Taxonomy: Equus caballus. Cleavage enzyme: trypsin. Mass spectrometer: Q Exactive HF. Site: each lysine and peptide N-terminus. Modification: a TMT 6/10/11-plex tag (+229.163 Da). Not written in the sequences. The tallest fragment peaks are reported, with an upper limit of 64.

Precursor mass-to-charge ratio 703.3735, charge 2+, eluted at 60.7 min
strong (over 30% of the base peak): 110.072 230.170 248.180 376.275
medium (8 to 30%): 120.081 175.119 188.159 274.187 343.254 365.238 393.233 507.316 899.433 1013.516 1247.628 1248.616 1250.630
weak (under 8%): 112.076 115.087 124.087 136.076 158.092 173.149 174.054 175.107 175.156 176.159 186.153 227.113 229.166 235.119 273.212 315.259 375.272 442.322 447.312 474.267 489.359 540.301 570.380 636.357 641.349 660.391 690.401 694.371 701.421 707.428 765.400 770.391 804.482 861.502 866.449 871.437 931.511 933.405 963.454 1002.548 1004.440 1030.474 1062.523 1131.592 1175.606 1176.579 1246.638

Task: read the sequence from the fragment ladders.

The precursor has m/z 703.3735 and charge 2+, which gives a neutral mass of 1404.732 Da.

y-ion ladder, read starting at the C-terminus, from H2O plus a proton (19.018):
y1 376.275: +357.257 = K(+229.16)
y2 507.316: +131.041 = M
y3 636.357: +129.041 = E
y4 765.400: +129.043 = E
y5 866.449: +101.049 = T
y6 1013.516: +147.067 = F
Intact peptide (MH+) less the final y ion: 392.22 = Y with the terminal +229.16

Reading the b ions from the N-terminus, with a proton (1.007) as the start:
b1 393.233: +392.226 = Y with the terminal +229.16
b2 540.301: +147.068 = F
b3 641.349: +101.048 = T
b4 770.391: +129.042 = E
b5 899.433: +129.042 = E
b6 1030.474: +131.041 = M
Delta (MH+ - H2O - last b): 357.26 = K(+229.16)

Match: YFTEEMK, calculated mass 1404.736 Da.

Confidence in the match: 0.99
Fragment annotation:
  376.275 y1
  507.316 y2
  636.357 y3
  765.400 y4
  866.449 y5
  1013.516 y6
  393.233 b1
  540.301 b2
  641.349 b3
  770.391 b4
  899.433 b5
  1030.474 b6
  365.238 a1
  871.437 a5
  694.371 precursor-H2O++
  120.081 imm. F
  136.076 imm. Y
  230.170 intact tag
Probably co-isolated: IVQMTEAEVR [z=2] - y1 175.119, y2 274.187, b2 442.322, y4 474.267, b3 570.380, b4 701.421, b6 931.511, y8 963.454, b7 1002.548, y9 1062.523, b8 1131.592